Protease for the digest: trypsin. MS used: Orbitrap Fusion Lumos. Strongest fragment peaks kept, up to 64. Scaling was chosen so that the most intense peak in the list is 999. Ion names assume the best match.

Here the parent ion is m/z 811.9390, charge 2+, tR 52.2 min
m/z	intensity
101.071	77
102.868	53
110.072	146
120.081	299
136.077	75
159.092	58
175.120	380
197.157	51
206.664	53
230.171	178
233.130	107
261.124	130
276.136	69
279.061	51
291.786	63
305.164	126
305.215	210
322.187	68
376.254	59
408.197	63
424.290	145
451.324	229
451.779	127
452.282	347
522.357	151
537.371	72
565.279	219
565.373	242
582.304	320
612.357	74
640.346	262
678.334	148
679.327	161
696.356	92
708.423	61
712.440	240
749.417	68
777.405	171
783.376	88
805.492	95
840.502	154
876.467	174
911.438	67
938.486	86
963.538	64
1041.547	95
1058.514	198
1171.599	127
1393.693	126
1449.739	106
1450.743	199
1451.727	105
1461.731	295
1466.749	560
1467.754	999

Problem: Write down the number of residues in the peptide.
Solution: 10 residues long.

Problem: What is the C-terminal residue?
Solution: Arginine (R).

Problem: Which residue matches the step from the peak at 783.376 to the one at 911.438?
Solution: A difference of 128.062 is observed; it matches glutamine (Q), residue mass 128.059.

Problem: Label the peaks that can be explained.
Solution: 101.07 Imm-Q; 120.08 Imm-F; 136.08 Imm-Y; 175.12 y1; 305.16 y2-17; 305.22 whole tag; 322.19 y2; 408.20 internal-PYF; 424.29 a1; 452.28 b1; 537.37 a2; 565.28 y4-17; 565.37 b2; 582.30 y4; 679.33 y5-17; 696.36 y5; 712.44 b3; 783.38 y6; 840.50 b4; 911.44 y7; 1058.51 y8; 1171.60 y9

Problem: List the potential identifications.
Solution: (tmtpro)-FIFQSNPYFR
Reliability: confident, 99%

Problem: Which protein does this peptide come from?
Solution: Testis-specific Y-encoded-like protein 4 (Tspyl4, Q8VD63), residues 290 to 299.

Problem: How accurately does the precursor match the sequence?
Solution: The calculated m/z comes out at 811.9362, for an error of +3.5 ppm.

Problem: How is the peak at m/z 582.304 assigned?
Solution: m/z 582.304 is identified as y4, representing the last 4 residues (PYFR), charge 1+.

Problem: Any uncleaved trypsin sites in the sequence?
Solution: No missed sites.